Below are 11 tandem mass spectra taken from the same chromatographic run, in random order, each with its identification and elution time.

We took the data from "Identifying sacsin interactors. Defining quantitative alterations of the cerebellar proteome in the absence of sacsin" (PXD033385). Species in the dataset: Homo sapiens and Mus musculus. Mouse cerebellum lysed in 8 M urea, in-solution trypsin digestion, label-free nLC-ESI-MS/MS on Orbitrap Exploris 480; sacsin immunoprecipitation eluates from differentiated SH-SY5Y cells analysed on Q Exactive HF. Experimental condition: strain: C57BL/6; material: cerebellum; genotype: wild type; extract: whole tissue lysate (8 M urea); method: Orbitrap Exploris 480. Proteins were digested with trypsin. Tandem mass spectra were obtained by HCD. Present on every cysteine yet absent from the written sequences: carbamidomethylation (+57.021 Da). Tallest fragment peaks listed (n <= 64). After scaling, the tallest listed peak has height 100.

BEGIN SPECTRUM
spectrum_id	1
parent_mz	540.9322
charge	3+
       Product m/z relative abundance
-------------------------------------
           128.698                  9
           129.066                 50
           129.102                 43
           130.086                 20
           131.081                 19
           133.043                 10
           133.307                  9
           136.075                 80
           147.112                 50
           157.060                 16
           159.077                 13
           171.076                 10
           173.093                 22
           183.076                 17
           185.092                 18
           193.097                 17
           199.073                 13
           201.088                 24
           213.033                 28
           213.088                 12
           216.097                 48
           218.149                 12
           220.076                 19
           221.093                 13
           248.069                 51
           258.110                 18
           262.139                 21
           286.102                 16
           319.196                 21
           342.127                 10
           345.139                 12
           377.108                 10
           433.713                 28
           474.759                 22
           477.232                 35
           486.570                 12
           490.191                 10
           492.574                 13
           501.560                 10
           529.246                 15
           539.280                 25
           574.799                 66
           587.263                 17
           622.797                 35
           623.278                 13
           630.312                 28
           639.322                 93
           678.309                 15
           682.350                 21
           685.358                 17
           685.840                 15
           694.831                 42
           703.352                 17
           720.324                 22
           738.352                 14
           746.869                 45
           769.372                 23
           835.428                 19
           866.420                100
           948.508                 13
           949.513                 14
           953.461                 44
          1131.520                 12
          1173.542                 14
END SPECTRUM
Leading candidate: GASQEAELTSRGDTAK
Probability correct: 99%
Peak assignments: {"129.066": "b2", "129.102": "y1-H2O", "130.086": "y1-NH3", "147.112": "y1", "216.097": "b3", "218.149": "y2", "319.196": "y3", "345.139": "internal SQE", "474.759": "y9++", "539.280": "y10++", "574.799": "y11++", "630.312": "y6-NH3", "639.322": "y12++", "694.831": "y13-NH3++", "703.352": "y13++", "738.352": "y14-NH3++", "746.869": "y14++", "835.428": "y8", "948.508": "y9", "949.513": "y9 M+1"}
Probable second peptide in the scan: SCEAGYSPSYKEDK (3+), giving b2 248.069, y2 262.139, y6 769.372, y7 866.420, y8 953.461, y10 1173.542
Recorded at 17.6 min

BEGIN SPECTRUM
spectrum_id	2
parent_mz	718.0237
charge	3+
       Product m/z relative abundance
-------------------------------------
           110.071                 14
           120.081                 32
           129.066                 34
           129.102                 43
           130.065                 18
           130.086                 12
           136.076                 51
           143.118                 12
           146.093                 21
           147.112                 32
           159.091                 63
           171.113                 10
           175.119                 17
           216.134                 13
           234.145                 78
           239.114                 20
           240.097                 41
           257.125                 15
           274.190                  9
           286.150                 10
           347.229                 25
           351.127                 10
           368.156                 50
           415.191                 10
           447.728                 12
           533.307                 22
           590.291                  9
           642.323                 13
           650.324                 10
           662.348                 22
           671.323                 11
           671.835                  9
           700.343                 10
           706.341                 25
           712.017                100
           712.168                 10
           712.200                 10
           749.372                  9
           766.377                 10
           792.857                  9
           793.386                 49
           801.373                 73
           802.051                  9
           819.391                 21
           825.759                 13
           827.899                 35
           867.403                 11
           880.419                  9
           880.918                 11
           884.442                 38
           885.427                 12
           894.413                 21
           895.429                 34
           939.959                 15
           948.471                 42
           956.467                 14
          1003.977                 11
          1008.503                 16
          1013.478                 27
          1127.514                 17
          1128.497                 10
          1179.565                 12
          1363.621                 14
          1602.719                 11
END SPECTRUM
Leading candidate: QQQIERELNGYMEWISK
Probability correct: 99%
Peak assignments: {"129.102": "y1-H2O", "130.086": "y1-NH3", "136.076": "imm. Y", "147.112": "y1", "159.091": "imm. W", "216.134": "y2-H2O", "234.145": "y2", "239.114": "b2-H2O", "240.097": "b2-NH3", "257.125": "b2", "286.150": "internal ER", "347.229": "y3", "368.156": "b3-NH3", "415.191": "internal ERE", "447.728": "b7-H2O++", "533.307": "y4", "590.291": "b10-NH3++", "662.348": "y5", "671.323": "b11-H2O++", "712.017": "precursor-H2O+++", "766.377": "b6-NH3", "793.386": "y6", "801.373": "b13-H2O++", "819.391": "y13-NH3++", "827.899": "y13++", "884.442": "y14++", "894.413": "b14-H2O++", "895.429": "b7-NH3", "939.959": "y15-NH3++", "948.471": "y15++", "1003.977": "y16-NH3++", "1008.503": "b8-NH3", "1013.478": "y8", "1127.514": "y9", "1179.565": "b10-NH3", "1602.719": "b13-NH3"}
Recorded at 65.9 min

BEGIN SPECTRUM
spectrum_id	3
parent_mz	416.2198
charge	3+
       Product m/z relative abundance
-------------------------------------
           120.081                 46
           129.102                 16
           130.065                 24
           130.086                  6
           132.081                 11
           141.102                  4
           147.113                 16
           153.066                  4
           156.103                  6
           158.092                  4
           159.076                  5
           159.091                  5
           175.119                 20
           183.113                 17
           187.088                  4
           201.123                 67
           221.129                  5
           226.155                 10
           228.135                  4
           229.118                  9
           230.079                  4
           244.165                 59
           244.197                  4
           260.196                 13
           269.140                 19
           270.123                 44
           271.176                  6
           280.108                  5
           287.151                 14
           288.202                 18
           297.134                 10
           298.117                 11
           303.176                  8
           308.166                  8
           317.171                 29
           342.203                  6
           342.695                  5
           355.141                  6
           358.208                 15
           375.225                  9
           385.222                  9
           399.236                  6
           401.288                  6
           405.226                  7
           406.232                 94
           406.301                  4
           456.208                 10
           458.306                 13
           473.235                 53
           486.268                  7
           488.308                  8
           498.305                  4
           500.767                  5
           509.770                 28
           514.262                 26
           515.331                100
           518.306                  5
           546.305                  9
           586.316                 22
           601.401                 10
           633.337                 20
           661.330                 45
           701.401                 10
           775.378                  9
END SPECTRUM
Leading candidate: DIREFIDNPK
Probability correct: 99%
Peak assignments: {"120.081": "imm. F", "129.102": "y1-H2O", "130.086": "y1-NH3", "147.113": "y1", "201.123": "a2", "226.155": "y2-H2O", "229.118": "b2", "244.165": "y2", "358.208": "y3", "385.222": "b3", "399.236": "internal IRE", "456.208": "y4-NH3", "473.235": "y4", "486.268": "a4", "500.767": "y8-H2O++", "509.770": "y8++", "514.262": "b4", "546.305": "internal IREF", "586.316": "y5", "633.337": "a5", "661.330": "b5"}
Recorded at 42.2 min

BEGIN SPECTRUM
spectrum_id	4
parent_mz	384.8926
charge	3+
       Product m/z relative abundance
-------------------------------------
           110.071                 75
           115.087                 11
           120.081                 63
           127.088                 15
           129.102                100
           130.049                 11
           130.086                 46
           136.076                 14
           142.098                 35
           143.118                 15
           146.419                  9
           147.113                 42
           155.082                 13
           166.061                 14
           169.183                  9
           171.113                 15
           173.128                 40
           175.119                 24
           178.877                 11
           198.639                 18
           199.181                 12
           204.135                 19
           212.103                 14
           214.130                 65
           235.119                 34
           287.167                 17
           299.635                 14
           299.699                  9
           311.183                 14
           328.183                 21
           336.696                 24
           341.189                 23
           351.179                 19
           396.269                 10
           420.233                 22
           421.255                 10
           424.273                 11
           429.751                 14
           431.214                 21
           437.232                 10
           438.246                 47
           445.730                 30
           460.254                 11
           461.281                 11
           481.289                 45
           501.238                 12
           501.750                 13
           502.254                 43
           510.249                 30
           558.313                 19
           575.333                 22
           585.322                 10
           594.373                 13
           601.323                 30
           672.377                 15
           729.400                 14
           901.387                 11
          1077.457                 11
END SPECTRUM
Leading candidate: RGPLGPNWKK
Probability correct: 99%
Peak assignments: {"129.102": "y1-H2O", "130.086": "y1-NH3", "147.113": "y1", "214.130": "b2", "311.183": "b3", "328.183": "y5-NH3++", "336.696": "y5++", "396.269": "a4", "424.273": "b4", "431.214": "b8-NH3++", "461.281": "y3", "481.289": "b5", "558.313": "y4-NH3", "575.333": "y4", "672.377": "y5", "729.400": "y6"}
Recorded at 17.9 min

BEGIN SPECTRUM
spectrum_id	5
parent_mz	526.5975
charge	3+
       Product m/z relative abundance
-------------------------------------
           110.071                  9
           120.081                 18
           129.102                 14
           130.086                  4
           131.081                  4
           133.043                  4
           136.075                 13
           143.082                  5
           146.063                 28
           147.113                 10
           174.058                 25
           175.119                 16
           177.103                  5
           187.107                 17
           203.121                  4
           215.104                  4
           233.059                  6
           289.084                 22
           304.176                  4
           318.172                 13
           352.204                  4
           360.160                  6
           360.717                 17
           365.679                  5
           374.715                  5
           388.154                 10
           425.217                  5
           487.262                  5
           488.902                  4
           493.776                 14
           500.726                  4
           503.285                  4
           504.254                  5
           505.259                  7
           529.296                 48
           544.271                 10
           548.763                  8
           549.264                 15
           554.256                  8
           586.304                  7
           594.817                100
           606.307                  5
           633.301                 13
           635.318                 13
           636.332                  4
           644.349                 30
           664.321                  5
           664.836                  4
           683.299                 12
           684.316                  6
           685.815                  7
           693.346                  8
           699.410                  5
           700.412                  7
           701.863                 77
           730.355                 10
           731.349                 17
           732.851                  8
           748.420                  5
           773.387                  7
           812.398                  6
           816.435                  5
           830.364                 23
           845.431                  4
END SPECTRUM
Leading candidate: LHRNNIFEESYR
Probability correct: 99%
Peak assignments: {"110.071": "imm. H", "120.081": "imm. F", "136.075": "imm. Y", "175.119": "y1", "318.172": "b5++", "374.715": "b6++", "425.217": "y3", "488.902": "y11+++", "503.285": "b4-H2O", "504.254": "b8-NH3++", "554.256": "y4", "664.321": "y10++", "683.299": "y5", "732.851": "y11++", "748.420": "b6", "830.364": "y6"}
Recorded at 25.4 min

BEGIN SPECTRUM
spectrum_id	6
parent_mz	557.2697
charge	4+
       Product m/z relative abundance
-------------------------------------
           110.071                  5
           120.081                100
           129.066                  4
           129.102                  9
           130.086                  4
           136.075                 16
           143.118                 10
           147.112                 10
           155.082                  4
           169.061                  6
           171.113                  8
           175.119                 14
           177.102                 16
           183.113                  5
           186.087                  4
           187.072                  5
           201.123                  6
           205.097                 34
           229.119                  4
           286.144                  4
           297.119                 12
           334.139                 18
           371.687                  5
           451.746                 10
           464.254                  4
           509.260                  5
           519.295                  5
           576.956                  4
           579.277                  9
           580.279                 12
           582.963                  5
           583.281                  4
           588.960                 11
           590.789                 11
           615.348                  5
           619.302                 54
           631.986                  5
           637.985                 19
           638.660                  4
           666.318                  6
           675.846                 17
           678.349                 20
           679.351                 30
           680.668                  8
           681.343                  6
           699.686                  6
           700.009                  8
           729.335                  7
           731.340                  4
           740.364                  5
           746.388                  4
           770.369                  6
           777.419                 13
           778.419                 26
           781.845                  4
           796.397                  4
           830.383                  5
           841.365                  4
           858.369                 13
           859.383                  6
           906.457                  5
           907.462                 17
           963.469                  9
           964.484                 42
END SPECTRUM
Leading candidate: EGQFREELGYDRMPTLER
Probability correct: 99%
Peak assignments: {"120.081": "imm. F", "136.075": "imm. Y", "143.118": "internal LG-CO", "169.061": "b2-H2O", "171.113": "internal LG", "175.119": "y1", "186.087": "internal GQ", "187.072": "b2", "297.119": "b3-H2O", "451.746": "y7++", "509.260": "y8++", "588.960": "y14+++", "590.789": "y9++", "615.348": "y5", "619.302": "y10++", "637.985": "y15+++", "675.846": "y11++", "680.668": "y16+++", "699.686": "y17+++", "729.335": "b6-H2O", "740.364": "y12++", "746.388": "y6", "858.369": "b7-H2O"}
Recorded at 44.6 min

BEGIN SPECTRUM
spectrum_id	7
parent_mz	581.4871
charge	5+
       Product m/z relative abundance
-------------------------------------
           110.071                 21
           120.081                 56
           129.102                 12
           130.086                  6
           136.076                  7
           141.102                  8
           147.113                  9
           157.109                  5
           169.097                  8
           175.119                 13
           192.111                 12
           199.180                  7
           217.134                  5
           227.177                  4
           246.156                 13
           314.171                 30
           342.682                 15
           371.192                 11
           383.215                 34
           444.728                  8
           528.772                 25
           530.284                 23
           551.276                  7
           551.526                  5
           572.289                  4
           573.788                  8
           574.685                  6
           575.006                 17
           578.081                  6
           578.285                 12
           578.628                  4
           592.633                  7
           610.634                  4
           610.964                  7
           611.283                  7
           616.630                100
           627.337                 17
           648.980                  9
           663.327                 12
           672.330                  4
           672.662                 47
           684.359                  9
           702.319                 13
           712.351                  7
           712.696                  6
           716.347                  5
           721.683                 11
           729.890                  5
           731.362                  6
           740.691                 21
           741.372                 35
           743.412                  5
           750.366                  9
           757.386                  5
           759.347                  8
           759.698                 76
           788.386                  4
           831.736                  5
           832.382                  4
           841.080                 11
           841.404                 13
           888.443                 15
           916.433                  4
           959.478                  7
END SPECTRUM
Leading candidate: RPEGFDGLGYRGGVRDDPAFGGPFHAR
Probability correct: 99%
Peak assignments: {"110.071": "imm. H", "120.081": "imm. F", "136.076": "imm. Y", "141.102": "internal PA-CO", "157.109": "y1-H2O", "169.097": "internal PA", "175.119": "y1", "192.111": "y3++", "246.156": "y2", "314.171": "y5++", "342.682": "y6++", "371.192": "y7++", "383.215": "y3", "444.728": "y8++", "528.772": "y10++", "530.284": "y4", "578.081": "precursor-NH3^5", "578.285": "b16+++", "616.630": "b17+++", "627.337": "y5", "648.980": "b18+++", "672.662": "b19+++", "684.359": "y6", "702.319": "b6", "721.683": "b20+++", "731.362": "b14++", "740.691": "b21+++", "741.372": "y7", "759.347": "b7", "759.698": "b22+++", "841.080": "b24+++", "888.443": "y8", "916.433": "y26+++", "959.478": "y9"}
Recorded at 43.4 min

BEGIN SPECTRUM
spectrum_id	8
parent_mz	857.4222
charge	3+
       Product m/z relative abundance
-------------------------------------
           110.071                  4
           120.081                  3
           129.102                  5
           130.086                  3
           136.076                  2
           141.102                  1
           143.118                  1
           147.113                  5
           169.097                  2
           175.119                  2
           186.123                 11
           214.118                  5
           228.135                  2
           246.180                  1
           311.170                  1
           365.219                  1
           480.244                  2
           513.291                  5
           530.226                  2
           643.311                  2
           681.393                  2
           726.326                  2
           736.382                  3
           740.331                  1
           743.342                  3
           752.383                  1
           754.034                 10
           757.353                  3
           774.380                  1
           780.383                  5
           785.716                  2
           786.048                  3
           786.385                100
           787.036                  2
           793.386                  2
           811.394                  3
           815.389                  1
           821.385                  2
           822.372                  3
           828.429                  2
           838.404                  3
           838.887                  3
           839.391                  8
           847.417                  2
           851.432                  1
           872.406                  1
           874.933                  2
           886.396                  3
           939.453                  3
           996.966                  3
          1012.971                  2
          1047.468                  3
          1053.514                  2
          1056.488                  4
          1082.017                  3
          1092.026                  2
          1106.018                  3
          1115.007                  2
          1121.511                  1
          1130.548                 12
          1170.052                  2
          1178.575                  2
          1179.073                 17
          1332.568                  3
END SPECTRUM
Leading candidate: NVPPGLDEYNPFSDSRTPPPGSVK
Probability correct: 99%
Peak assignments: {"120.081": "imm. F", "129.102": "y1-H2O", "130.086": "y1-NH3", "136.076": "imm. Y", "147.113": "y1", "186.123": "a2", "214.118": "b2", "246.180": "y2", "311.170": "b3", "365.219": "internal PPGL", "480.244": "internal PPGLD", "513.291": "y10++", "681.393": "y7", "736.382": "y14++", "754.034": "y21+++", "786.385": "y22+++", "874.933": "y16++", "886.396": "b16-NH3++", "939.453": "y17++", "996.966": "y18++", "1053.514": "y19++", "1082.017": "y20++", "1130.548": "y21++", "1170.052": "y22-H2O++", "1179.073": "y22++"}
Recorded at 53.3 min

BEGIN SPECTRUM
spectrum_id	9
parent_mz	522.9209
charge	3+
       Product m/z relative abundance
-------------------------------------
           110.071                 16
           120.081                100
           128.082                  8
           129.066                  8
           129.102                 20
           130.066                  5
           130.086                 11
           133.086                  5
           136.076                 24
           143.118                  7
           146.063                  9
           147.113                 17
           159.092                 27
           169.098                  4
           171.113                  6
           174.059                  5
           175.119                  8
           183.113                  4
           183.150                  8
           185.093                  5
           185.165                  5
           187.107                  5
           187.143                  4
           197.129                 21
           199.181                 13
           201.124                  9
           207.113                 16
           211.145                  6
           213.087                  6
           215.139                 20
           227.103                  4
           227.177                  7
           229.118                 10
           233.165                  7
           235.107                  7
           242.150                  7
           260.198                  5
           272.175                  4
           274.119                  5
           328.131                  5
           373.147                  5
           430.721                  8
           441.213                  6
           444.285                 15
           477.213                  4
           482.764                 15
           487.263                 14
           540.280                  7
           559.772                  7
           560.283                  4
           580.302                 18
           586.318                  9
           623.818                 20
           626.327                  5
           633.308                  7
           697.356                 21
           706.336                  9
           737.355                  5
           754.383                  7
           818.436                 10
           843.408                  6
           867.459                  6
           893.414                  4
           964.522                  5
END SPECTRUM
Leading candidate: (+42.01)-MFSWLGNDDRRK
Probability correct: 99%
Peak assignments: {"120.081": "imm. F", "129.102": "y1-H2O", "130.086": "y1-NH3", "146.063": "a1", "147.113": "y1", "159.092": "imm. W", "174.059": "b1", "430.721": "y7++", "487.263": "y8++", "580.302": "y9++", "623.818": "y10++", "697.356": "y11++", "843.408": "y7-NH3"}
Recorded at 62.6 min

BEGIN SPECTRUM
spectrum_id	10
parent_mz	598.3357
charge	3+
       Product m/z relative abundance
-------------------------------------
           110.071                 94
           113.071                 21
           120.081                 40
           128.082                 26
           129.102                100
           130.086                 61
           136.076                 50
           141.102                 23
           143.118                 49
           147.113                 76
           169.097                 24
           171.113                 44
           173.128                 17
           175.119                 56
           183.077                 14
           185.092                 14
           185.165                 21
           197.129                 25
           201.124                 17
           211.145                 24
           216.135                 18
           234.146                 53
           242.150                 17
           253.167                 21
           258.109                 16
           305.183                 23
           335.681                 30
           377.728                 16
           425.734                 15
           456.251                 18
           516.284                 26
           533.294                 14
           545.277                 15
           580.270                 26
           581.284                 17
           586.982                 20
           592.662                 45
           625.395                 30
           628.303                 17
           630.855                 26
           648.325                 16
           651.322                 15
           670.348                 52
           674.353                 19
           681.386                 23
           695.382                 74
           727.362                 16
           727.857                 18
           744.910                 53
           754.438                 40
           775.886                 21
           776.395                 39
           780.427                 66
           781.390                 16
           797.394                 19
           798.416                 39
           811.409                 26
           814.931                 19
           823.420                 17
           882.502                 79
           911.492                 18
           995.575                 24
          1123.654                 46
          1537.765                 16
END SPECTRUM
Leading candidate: IRLLEEQLQHEVASK
Probability correct: 99%
Peak assignments: {"110.071": "imm. H", "129.102": "y1-H2O", "130.086": "y1-NH3", "143.118": "internal VA-CO", "147.113": "y1", "171.113": "internal VA", "216.135": "y2-H2O", "234.146": "y2", "242.150": "internal QL", "253.167": "b2-NH3", "258.109": "internal EQ", "305.183": "y3", "335.681": "y6++", "377.728": "b6++", "456.251": "y8++", "533.294": "y5", "592.662": "precursor-NH3+++", "625.395": "b5", "630.855": "b10++", "670.348": "y6", "695.382": "b11++", "744.910": "b12++", "754.438": "b6", "780.427": "b13++", "781.390": "y7-NH3", "798.416": "y7", "814.931": "b14-H2O++", "882.502": "b7", "911.492": "y8", "995.575": "b8", "1123.654": "b9"}
Recorded at 38.6 min

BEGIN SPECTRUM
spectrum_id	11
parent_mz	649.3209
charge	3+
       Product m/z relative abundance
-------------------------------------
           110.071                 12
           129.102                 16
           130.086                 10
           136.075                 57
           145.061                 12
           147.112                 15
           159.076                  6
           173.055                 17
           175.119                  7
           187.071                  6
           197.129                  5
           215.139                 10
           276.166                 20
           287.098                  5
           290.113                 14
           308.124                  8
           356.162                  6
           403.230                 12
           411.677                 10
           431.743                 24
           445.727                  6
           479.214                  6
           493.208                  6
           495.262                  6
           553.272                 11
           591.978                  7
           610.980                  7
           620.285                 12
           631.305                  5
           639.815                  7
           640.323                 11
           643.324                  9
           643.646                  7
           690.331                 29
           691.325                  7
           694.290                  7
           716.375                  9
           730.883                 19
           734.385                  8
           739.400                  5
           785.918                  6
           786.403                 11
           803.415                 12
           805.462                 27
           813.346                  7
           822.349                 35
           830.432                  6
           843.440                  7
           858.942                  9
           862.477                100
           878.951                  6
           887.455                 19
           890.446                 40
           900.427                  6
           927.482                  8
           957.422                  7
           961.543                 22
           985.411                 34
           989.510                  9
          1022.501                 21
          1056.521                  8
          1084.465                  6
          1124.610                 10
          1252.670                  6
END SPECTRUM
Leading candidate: DGGGAQHAQYVGPYRLEK
Probability correct: 99%
Peak assignments: {"110.071": "imm. H", "129.102": "y1-H2O", "130.086": "y1-NH3", "136.075": "imm. Y", "145.061": "a2", "147.112": "y1", "173.055": "b2", "287.098": "b4", "403.230": "y6++", "411.677": "b9++", "431.743": "y7++", "493.208": "b10++", "610.980": "y17+++", "643.324": "precursor-H2O+++", "643.646": "precursor-NH3+++", "694.290": "b8", "730.883": "y12++", "785.918": "y13-H2O++", "786.403": "y13-NH3++", "805.462": "y6", "822.349": "b9", "830.432": "y14++", "858.942": "y15++", "862.477": "y7", "887.455": "y16++", "900.427": "b17++", "957.422": "a10", "961.543": "y8", "985.411": "b10", "1124.610": "y9", "1252.670": "y10"}
Recorded at 27.7 min